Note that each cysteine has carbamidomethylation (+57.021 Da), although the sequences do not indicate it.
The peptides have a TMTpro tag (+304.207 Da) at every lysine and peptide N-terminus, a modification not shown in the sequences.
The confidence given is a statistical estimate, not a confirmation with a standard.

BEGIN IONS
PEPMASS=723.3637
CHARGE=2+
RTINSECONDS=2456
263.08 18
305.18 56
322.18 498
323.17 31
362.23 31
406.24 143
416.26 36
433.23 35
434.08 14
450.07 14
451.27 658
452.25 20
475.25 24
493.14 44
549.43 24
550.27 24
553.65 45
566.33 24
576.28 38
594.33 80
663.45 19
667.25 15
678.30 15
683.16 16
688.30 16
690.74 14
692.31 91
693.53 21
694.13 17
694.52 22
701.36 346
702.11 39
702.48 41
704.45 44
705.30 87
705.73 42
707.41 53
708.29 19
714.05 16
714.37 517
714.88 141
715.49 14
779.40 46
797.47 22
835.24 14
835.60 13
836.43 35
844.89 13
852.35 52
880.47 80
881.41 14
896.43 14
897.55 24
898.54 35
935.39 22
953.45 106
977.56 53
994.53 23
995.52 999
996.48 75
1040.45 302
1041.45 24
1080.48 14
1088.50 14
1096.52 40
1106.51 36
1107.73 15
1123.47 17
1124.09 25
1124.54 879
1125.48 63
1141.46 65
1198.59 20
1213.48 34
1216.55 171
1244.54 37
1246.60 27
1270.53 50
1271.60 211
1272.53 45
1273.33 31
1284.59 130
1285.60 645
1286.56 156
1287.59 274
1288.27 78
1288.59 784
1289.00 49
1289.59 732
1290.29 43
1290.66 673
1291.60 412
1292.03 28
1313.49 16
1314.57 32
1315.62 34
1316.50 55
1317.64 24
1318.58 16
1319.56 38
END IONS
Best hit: TSTQGTDEFR
ID confidence: high
Cleavages seen: 8 of 9
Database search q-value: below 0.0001
Protein match: Putative membrane protein (KY5_5094c, A0A291QES8)
Protein positions: 152-161
Taxon: Streptomyces formicae
Peak annotations: y2-NH3 = 305.18 | y2 = 322.18 | b1 = 406.24 | y3-H2O = 433.23 | y3-H2O isotope = 434.08 | y3 = 451.27 | y3 isotope = 452.25 | b2-H2O = 475.25 | b3-H2O = 576.28 | b3 = 594.33 | b4-H2O = 704.45 | b4-NH3 = 705.30 | p-H2O 2+ = 714.37 | b5 = 779.40 | y7 = 852.35 | b6 = 880.47 | b6 isotope = 881.41 | y8-H2O = 935.39 | y8 = 953.45 | b7-H2O = 977.56 | b7 = 995.52 | b7 isotope = 996.48 | y9 = 1040.45 | y9 isotope = 1041.45 | a8 = 1096.52 | b8-H2O = 1106.51 | b8 = 1124.54 | b8 isotope = 1125.48 | b9 = 1271.60 | b9 isotope = 1272.53

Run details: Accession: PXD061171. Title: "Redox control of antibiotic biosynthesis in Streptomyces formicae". Sample species: Streptomyces formicae. Sample conditions: material: whole-cell biomass; medium: SFM agar; time: 5 days growth. The peptides come from proteins digested with trypsin. These are CID spectra acquired on Orbitrap Eclipse. Fragments were measured at unit resolution, so match them within 0.5 m/z.